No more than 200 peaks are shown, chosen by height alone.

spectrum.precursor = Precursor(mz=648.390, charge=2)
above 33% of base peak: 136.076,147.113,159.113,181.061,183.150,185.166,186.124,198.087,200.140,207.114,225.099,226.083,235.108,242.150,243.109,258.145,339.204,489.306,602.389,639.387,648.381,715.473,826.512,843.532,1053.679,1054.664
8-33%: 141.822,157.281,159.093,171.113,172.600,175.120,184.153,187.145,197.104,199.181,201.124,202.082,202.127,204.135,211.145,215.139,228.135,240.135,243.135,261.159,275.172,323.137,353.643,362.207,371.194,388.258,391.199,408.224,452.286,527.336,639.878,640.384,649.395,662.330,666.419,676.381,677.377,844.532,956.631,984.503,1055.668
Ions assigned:
| m/z | ion |
|---|---|
| 147.113 | y1 |
| 275.172 | y2 |
| 388.258 | y3 |
| 489.306 | y4 |
| 602.389 | y5 |
| 715.473 | y6 |
| 843.532 | y7 |
| 956.631 | y8 |
| 1053.679 | y9 |
| 527.336 | y9++ |
| 243.109 | b2 |
| 258.145 | y2-NH3 |
| 826.512 | y7-NH3 |
| 225.099 | b2-H2O |
| 226.083 | b2-NH3 |
| 323.137 | b3-NH3 |
| 676.381 | b6-H2O |
| 639.387 | p-H2O++ |
| 639.878 | p-NH3++ |
| 339.204 | int. PIQ |
| 452.286 | int. PIQL |
| 666.419 | int. PIQLLT |
| 640.384 | p-NH3++ 13C |
| 844.532 | y7 13C |
Match: QNPIQLLTLQK [0.99]
Matched intensity: 41%
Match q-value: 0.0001
Neutral mass: 1294.765 Da
Order not shown by the fragments: Q1-N2

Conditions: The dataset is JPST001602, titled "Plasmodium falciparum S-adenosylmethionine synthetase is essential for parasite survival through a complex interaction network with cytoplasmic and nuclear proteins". The proteins had been digested by trypsin. Which fragmentation method? HCD.